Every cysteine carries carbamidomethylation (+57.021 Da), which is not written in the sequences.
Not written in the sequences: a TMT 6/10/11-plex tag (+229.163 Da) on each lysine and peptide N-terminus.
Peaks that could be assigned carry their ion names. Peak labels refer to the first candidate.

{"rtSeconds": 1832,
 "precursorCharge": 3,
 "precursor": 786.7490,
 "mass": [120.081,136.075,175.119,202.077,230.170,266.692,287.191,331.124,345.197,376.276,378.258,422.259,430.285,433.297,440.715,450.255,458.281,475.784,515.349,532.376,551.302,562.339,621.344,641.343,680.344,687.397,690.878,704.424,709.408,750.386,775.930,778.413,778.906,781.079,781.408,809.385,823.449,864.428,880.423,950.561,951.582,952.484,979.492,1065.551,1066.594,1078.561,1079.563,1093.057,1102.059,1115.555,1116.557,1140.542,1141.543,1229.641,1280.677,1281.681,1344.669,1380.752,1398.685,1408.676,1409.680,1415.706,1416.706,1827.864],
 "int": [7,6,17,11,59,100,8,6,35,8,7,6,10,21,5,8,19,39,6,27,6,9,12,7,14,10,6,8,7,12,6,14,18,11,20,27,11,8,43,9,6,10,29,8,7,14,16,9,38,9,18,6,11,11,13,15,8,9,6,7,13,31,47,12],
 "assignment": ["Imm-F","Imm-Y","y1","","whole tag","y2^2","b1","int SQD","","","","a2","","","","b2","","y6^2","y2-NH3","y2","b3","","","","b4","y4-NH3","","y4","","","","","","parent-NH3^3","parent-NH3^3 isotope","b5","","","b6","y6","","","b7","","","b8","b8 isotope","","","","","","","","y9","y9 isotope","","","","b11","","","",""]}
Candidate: GYTEEAVVSQDFVGDKR
Assignment confidence: almost certain
Mods: only the fixed ones | Calculated monoisotopic mass: 2357.2269 Da | Precursor mass error: -0.7 ppm | Explained intensity: 52% | Bonds covered: 12 of 16 | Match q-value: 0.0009 | Source protein: Glyceraldehyde-3-phosphate dehydrogenase (gap, A0A411DKE2) | Precursor neutral mass: 2357.225 Da | Order not shown by the fragments: S9-D11, F12-V13, G14-D15

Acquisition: The sample material stems from Chryseobacterium sp. P567. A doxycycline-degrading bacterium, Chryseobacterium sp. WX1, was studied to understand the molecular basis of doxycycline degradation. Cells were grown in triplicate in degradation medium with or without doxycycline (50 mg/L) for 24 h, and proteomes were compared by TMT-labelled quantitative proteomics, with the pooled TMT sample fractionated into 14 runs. Sample details: strain: WX1; material: cells; time: 24 h; medium: doxycycline degradation medium. Proteins were proteolysed with trypsin. Which instrument and fragmentation? Orbitrap Exploris 480 and HCD.